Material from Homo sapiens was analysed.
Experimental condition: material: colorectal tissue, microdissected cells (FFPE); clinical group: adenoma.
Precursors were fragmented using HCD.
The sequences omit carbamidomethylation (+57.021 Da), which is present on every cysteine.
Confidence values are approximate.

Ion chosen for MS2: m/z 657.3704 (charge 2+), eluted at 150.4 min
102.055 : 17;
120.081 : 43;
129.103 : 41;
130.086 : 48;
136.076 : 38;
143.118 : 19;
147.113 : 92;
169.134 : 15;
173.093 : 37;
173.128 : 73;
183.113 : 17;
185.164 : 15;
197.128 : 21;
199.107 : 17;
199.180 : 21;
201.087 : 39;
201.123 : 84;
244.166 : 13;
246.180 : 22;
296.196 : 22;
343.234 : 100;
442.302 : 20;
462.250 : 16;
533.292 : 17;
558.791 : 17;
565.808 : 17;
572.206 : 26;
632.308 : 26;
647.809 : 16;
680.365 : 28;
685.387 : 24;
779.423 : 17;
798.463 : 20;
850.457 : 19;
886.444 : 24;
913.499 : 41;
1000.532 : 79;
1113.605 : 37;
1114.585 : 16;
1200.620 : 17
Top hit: LSLSDLNEVPVK
Conf.: firm
Mass error: +1.8 ppm | Intensity explained: 61% | Bonds covered: 9 of 11 | Source protein: Leucine-rich repeat-containing protein 59 (LRRC59, Q96AG4) | Residues: 22-33 | Taxon: Homo sapiens | Measured neutral mass: 1312.726 Da
Marked peaks:
102.055 : 17 immonium E;
120.081 : 43 ?;
129.103 : 41 y1-H2O;
130.086 : 48 y1-NH3;
136.076 : 38 ?;
143.118 : 19 ?;
147.113 : 92 y1;
169.134 : 15 int. VP-CO;
173.093 : 37 ?;
173.128 : 73 a2;
183.113 : 17 b2-H2O;
185.164 : 15 ?;
197.128 : 21 int. VP;
199.107 : 17 ?;
199.180 : 21 ?;
201.087 : 39 ?;
201.123 : 84 b2;
244.166 : 13 ?;
246.180 : 22 y2;
296.196 : 22 b3-H2O;
343.234 : 100 y3;
442.302 : 20 y4;
462.250 : 16 ?;
533.292 : 17 ?;
558.791 : 17 ?;
565.808 : 17 ?;
572.206 : 26 ?;
632.308 : 26 ?;
647.809 : 16 ?;
680.365 : 28 ?;
685.387 : 24 y6;
779.423 : 17 ?;
798.463 : 20 y7;
850.457 : 19 ?;
886.444 : 24 ?;
913.499 : 41 y8;
1000.532 : 79 y9;
1113.605 : 37 y10;
1114.585 : 16 ?;
1200.620 : 17 ?